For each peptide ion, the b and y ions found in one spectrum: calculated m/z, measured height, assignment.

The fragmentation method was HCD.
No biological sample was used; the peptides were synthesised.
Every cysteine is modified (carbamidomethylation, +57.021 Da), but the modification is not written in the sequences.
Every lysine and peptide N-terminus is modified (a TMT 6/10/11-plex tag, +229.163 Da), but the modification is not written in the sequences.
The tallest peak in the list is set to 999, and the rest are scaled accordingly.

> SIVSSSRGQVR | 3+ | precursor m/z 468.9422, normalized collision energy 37
175.119   470 y1,
274.187   60 y2,
308.188   20 y5^2,
317.202   220 b1,
351.704   40 y6^2,
395.220   40 y7^2,
402.246   10 y3,
430.286   999 b2,
438.736   40 y8^2,
459.267   539 y4,
473.780   70 b7^2,
488.270   130 y9^2,
502.290   50 b8^2,
529.355   450 b3,
544.812   150 y10^2,
566.320   440 b9^2,
615.854   270 b10^2,
616.387   290 b4,
703.419   70 b5,
789.433   50 y7,
790.451   50 b6,
876.465   40 y8,
975.533   40 y9,
1131.632   20 b9

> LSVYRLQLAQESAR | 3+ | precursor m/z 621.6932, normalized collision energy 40
175.119   999 y1,
246.156   110 y2,
333.188   480 y3,
343.254   240 b1,
424.763   180 b5^2,
430.286   400 b2,
462.231   160 y4,
481.305   40 b6^2,
529.355   739 b3,
545.335   340 b7^2,
586.331   30 y10^2,
590.289   240 y5,
601.877   270 b8^2,
637.395   420 b9^2,
661.326   649 y6,
667.862   50 y11^2,
692.418   280 b4,
701.424   420 b10^2,
717.397   60 y12^2,
760.913   310 y13^2,
765.946   400 b11^2,
774.410   539 y7,
809.462   200 b12^2,
844.980   220 b13^2,
848.519   10 b5,
902.469   370 y8,
961.603   50 b6,
1015.553   450 y9,
1089.662   50 b7,
1171.654   20 y10,
1273.783   50 b9,
1433.786   20 y12

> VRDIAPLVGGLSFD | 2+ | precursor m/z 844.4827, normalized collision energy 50
134.045   59 y1,
281.113   294 y2,
329.239   617 b1,
485.340   411 b2,
497.816   617 b7^2,
547.350   117 b8^2,
575.861   147 b9^2,
600.367   999 b3,
604.372   59 b10^2,
713.451   294 b4,
784.488   588 b5,
881.541   147 b6,
994.625   294 b7,
1150.715   59 b9,
1207.736   59 b10

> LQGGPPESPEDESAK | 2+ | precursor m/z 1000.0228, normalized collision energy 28
343.254   500 b1,
376.276   500 y1,
471.313   999 b2,
585.356   999 b4,
663.387   999 y4,
908.504   500 b7,
1004.510   500 y7

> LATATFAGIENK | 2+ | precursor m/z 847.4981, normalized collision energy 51
343.254   999 b1,
376.276   160 y1,
414.291   779 b2,
490.319   100 y2,
515.339   549 b3,
586.376   310 b4,
619.361   60 y3,
687.424   180 b5,
732.445   10 y4,
789.467   20 y5,
834.492   50 b6,
860.504   10 y6,
905.529   20 b7

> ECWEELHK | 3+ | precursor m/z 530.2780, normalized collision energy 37
257.171   979 y2^2,
313.713   150 y3^2,
359.213   130 b1,
376.276   999 y1,
378.234   30 y4^2,
442.756   10 y5^2,
513.335   899 y2,
519.243   430 b2,
535.795   20 y6^2,
607.279   30 b7^2,
615.811   30 y7^2,
626.419   200 y3,
705.323   450 b3,
755.461   120 y4,
834.365   549 b4,
884.504   50 y5,
963.408   749 b5,
1070.583   20 y6,
1076.492   190 b6

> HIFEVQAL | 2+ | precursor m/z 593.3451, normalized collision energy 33
132.102   150 y1,
203.139   180 y2,
331.198   60 y3,
367.229   150 b1,
378.716   999 b4^2,
428.250   380 b5^2,
480.313   320 b2,
492.279   330 b6^2,
527.798   150 b7^2,
627.382   210 b3,
756.424   839 b4,
855.493   549 b5,
983.551   120 b6

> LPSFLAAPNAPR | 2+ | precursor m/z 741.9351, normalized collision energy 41
175.119   150 y1,
272.172   280 y2,
343.209   120 y3,
343.254   999 b1,
440.307   30 b2,
457.252   20 y4,
527.339   100 b3,
554.305   310 y5,
625.342   160 y6,
674.407   270 b4,
696.379   220 y7,
787.492   180 b5,
809.463   120 y8,
858.529   200 b6,
929.566   130 b7,
956.531   80 y9,
1043.563   110 y10,
1140.616   829 y11

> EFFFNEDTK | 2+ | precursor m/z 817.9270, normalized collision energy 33
359.213   490 b1,
376.276   200 y1,
477.323   999 y2,
506.281   370 b2,
592.350   190 y3,
653.350   290 b3,
721.393   90 y4,
800.418   200 b4,
835.436   240 y5,
914.461   130 b5,
982.504   290 y6,
1043.504   110 b6,
1129.573   180 y7,
1158.531   529 b7,
1276.641   250 y8

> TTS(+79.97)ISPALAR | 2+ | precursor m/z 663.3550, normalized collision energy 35
175.119   120 y1,
246.156   20 y2,
331.218   50 b1,
432.266   20 b2,
527.330   70 y5,
614.362   999 y6,
727.446   50 y7,
967.470   10 b7

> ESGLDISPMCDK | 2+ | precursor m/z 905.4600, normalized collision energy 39
359.213   270 b1,
376.276   629 y1,
446.245   140 b2,
491.303   90 y2,
503.266   160 b3,
616.350   130 b4,
651.333   120 y3,
731.377   999 b5,
782.374   40 y4,
844.461   180 b6,
879.427   440 y5,
931.493   260 b7,
966.459   240 y6,
1079.543   160 y7,
1159.587   30 b9,
1194.570   60 y8,
1434.644   70 b11,
1451.707   30 y11

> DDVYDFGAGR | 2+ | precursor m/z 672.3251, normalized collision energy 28
175.119   70 y1,
232.140   20 y2,
345.197   110 b1,
360.199   30 y4,
460.224   270 b2,
507.267   999 y5,
559.292   60 b3,
622.294   20 y6,
722.356   40 b4,
785.358   50 y7,
837.383   789 b5,
884.426   170 y8,
984.451   40 b6,
999.453   60 y9,
1041.473   40 b7,
1112.510   50 b8,
1169.531   30 b9